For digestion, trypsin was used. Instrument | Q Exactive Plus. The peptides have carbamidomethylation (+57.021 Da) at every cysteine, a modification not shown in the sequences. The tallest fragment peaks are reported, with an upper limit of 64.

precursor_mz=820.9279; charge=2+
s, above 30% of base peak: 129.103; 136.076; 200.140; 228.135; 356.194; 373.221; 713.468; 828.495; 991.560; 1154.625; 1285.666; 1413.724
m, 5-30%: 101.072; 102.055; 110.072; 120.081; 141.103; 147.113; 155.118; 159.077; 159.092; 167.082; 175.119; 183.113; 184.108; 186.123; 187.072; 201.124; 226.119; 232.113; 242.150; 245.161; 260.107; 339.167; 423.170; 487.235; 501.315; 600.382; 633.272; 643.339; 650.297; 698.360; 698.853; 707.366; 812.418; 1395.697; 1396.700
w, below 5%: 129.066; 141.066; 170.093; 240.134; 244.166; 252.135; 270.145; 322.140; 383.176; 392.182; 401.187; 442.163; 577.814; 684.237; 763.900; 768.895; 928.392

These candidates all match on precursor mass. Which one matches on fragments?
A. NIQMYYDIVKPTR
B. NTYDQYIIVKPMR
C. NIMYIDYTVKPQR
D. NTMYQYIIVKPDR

A, peptide NIQMYYDIVKPTR.

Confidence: 99%
Ions assigned:
Q immonium	101.072
Y immonium	136.076
y1	175.119
a2	200.140
b2	228.135
internal QM-CO	232.113
internal IQ	242.150
internal QM	260.107
b3-NH3	339.167
b3	356.194
y3	373.221
internal YDI	392.182
internal QMY	423.170
internal YYD	442.163
b4	487.235
y4	501.315
y9²⁺	577.814
y5	600.382
b5-NH3	633.272
y10²⁺	643.339
b5	650.297
y11-H2O²⁺	698.360
y11-NH3²⁺	698.853
y11²⁺	707.366
y6	713.468
y12²⁺	763.900
prec-NH3²⁺	812.418
y7	828.495
b7	928.392
y8	991.560
y9	1154.625
y10	1285.666
y11-NH3	1396.700
y11	1413.724